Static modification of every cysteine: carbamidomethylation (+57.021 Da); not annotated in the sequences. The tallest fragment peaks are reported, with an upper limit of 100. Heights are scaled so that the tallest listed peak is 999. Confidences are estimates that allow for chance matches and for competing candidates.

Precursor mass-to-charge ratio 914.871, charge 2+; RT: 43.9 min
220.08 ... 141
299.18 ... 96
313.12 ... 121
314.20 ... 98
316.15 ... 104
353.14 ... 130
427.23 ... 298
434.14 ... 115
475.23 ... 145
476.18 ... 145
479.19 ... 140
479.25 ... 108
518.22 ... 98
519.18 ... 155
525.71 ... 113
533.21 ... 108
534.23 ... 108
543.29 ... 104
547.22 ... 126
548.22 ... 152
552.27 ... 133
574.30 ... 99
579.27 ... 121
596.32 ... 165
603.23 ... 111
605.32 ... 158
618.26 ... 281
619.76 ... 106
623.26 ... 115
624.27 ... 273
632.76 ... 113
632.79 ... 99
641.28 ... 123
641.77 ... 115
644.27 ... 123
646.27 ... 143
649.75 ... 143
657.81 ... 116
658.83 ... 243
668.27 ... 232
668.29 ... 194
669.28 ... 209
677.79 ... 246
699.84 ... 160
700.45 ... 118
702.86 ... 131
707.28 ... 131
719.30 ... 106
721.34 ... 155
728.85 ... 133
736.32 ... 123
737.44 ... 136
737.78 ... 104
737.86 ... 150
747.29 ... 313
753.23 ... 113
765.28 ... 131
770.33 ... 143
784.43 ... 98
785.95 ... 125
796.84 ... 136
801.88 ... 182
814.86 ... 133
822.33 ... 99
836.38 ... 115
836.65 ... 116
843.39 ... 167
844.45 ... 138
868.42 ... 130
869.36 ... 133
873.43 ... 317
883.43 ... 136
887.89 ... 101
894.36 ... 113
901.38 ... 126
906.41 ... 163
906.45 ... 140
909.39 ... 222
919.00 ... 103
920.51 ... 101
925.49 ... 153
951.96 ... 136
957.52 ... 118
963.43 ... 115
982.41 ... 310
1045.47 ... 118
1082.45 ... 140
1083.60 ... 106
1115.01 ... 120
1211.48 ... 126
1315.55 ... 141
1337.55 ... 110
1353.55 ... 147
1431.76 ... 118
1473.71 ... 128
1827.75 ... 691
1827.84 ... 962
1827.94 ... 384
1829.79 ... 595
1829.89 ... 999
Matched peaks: 313.12 = y2 +MY, 1082.45 = y9, 1211.48 = y10 +E, 316.15 = b3 +VDT, 476.18 = b4 +C, 547.22 = b5 +A, 618.26 = b6 +A, 747.29 = b7 +E, 894.36 = b8 +F, 1353.55 = b13, 719.30 = a7
Peptide call: VDTCAAEFATDTAYMY [0.90]
Elemental formula: C79H113N17O29S2
Calculated monoisotopic mass: 1827.7332 Da
Intensity explained: 10%
Protein's organism: Escherichia coli
Observed mass: 1827.727 Da
Residues whose order the peaks leave open: V1-T3, A9-A13, M15-Y16

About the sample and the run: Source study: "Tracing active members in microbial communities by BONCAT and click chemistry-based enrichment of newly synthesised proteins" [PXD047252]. The study covers Saccharomyces cerevisiae and Escherichia coli str. K-12 substr. W3110. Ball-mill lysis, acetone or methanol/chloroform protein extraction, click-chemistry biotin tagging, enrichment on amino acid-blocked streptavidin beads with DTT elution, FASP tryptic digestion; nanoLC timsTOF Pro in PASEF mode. Experimental condition: extract: newly synthesised protein eluate (amino acid-blocked streptavidin beads). Protein cleavage by trypsin. Instrument: Bruker Daltonics timsTOF series.